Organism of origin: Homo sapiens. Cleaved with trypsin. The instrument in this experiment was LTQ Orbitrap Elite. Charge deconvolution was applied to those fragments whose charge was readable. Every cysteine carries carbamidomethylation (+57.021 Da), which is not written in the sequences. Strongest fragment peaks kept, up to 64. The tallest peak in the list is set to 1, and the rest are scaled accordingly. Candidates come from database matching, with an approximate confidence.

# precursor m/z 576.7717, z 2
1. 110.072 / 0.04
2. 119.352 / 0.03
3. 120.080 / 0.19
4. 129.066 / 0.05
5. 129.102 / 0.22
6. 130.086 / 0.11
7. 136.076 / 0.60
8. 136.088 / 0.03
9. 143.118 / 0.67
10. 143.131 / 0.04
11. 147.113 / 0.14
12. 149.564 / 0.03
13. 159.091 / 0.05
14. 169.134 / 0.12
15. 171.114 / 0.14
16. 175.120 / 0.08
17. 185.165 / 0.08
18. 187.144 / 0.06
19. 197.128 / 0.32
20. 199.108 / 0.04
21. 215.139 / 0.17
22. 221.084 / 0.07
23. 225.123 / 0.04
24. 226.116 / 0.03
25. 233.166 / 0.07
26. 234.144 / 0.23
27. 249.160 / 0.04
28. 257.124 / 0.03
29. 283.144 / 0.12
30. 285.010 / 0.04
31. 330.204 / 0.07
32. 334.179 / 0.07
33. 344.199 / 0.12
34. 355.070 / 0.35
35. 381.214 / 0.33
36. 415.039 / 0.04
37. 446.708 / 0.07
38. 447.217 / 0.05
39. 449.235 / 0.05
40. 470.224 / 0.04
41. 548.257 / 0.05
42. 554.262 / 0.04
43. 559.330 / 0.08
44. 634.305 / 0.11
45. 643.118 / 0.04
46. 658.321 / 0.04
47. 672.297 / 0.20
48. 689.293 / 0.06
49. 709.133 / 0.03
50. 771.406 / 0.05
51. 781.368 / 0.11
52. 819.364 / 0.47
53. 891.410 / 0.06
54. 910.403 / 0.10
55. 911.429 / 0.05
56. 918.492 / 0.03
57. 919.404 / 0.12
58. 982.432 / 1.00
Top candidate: GIYFADMVSK, carrying a sodium ion in place of a proton (+21.982 Da) at an undetermined site
Estimated confidence: fairly confident
Measured neutral mass: 1151.529 Da
Ions assigned: imm. F 120.080 | y1-H2O 129.102 | y1-NH3 130.086 | imm. Y 136.076 | a2 143.118 | y1 147.113 | b2 171.114 | y2 234.144 | b3 334.179 | y9++ 548.257 | y6 672.297 | b6 689.293 | y7 819.364 | a8 891.410 | b8 919.404 | y8 982.432